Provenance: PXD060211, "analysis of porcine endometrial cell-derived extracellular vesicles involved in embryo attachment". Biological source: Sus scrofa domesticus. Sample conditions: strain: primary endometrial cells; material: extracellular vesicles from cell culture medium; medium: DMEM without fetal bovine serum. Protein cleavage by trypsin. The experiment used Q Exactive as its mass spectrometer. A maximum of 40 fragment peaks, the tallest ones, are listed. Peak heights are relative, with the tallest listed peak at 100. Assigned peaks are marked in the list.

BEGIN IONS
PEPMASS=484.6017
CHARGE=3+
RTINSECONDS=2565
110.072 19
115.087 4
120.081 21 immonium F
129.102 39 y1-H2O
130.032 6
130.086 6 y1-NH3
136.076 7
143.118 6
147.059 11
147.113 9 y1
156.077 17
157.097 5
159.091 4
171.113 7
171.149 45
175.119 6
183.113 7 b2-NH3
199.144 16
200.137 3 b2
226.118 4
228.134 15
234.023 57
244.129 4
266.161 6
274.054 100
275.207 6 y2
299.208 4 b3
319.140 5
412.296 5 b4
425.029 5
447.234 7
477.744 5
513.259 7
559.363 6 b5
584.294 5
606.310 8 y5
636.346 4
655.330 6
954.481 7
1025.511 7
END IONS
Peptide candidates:
1) KAVLFC[+71.0371]LSEDKK | 90%